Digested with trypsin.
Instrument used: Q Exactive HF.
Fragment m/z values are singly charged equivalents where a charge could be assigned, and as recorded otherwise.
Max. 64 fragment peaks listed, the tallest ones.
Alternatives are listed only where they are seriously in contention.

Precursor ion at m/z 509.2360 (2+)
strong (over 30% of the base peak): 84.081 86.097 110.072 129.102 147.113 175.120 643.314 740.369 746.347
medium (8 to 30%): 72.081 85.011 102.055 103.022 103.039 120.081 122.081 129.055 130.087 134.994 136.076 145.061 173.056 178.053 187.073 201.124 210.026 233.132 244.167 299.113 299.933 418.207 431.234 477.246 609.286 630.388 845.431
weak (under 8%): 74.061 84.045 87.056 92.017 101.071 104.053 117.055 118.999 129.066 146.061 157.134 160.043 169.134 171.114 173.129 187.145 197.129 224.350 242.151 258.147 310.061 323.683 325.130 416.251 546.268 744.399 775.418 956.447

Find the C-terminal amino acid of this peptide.
The residue is lysine (K).

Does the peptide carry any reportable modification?
Yes, the peptide bears carbamylation on the N-terminus.

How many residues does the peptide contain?
Peptide length = 8 residues.

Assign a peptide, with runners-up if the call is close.
- [Carbamyl]-EVHGEFEK | 85%
- none of these | 15%

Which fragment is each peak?
147.113 is y1, 609.286 is y5, 746.347 is y6, 173.056 is b1, 129.102 is y1-H2O, 130.087 is y1-NH3, 258.147 is y2-H2O, 145.061 is a1, 72.081 is V immonium, 84.045 is E-H2O immonium, 84.081 is K-NH3 immonium, 102.055 is E immonium, 110.072 is H immonium, 120.081 is F immonium

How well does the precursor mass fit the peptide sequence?
We calculate m/z 509.2354, so the error is +1.1 ppm.